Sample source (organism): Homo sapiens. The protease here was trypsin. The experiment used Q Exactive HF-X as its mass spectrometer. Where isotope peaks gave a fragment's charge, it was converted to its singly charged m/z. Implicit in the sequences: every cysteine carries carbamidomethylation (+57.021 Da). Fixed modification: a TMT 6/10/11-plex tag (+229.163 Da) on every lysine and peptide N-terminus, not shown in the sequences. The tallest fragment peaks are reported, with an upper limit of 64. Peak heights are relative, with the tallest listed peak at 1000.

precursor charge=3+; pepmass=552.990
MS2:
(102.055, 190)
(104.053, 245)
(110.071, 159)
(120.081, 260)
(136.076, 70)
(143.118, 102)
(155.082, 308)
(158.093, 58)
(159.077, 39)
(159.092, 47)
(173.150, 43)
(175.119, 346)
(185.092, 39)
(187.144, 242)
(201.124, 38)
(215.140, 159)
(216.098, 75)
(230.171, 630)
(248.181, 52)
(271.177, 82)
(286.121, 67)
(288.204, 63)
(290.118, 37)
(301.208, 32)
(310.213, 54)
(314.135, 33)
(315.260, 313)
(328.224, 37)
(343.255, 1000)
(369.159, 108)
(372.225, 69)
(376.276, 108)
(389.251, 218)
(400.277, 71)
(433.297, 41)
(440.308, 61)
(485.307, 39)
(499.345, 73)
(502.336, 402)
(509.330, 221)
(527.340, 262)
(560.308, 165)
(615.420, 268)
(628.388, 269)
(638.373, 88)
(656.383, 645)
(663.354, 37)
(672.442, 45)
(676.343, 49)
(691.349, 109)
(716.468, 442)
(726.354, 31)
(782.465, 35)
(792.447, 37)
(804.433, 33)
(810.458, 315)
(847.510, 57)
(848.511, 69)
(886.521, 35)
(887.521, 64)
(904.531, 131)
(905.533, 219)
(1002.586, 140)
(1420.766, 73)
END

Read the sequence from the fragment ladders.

Precursor neutral mass is 1655.948 Da (m/z 552.990, charge state 3+).

y series (read from the C-terminus; start 19.018, water plus a proton):
y1 175.119: +156.101 = R
y2 288.204: +113.085 = L/I
y3 389.251: +101.047 = T
y4 502.336: +113.085 = L/I
y5 615.420: +113.084 = L/I
y6 716.468: +101.048 = T
y7 847.510: +131.042 = M
y8 904.531: +57.021 = G
From the final y ion to the whole peptide (MH+): 752.42 = an open gap

b series, reading in from the N-terminus, initial value a proton (1.007):
b1 343.255: +342.248 = L/I with the terminal +229.16
b2 440.308: +97.053 = P
b3 527.340: +87.032 = S
b4 656.383: +129.043 = E
b6 810.458: +154.075 = tentatively G + P, order unknown

Given the precursor mass, the b ion at 656.383 and the y ion at 904.531 break bonds that are 97.05 apart: P

Matched to LPSEPGMTLLTIR, 1655.948 Da calc. The mass differences alone cannot distinguish L from I.

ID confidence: very high
Matched peaks: 175.12 is y1, 288.20 is y2, 389.25 is y3, 502.34 is y4, 615.42 is y5, 716.47 is y6, 847.51 is y7, 904.53 is y8, 343.26 is b1, 440.31 is b2, 527.34 is b3, 656.38 is b4, 810.46 is b6, 158.09 is y1-NH3, 271.18 is y2-NH3, 372.23 is y3-NH3, 485.31 is y4-NH3, 886.52 is y8-H2O, 509.33 is b3-H2O, 638.37 is b4-H2O, 792.45 is b6-H2O, 315.26 is a1, 499.35 is a3, 628.39 is a4, 782.47 is a6, 155.08 is int PG, 185.09 is int PS, 187.14 is int TL-CO, 215.14 is int TL, 286.12 is int PGM, 290.12 is int GMT, 310.21 is int TLL-H2O, 314.14 is int PSE, 328.22 is int TLL, 102.06 is immonium E, 104.05 is immonium M, 230.17 is cleaved tag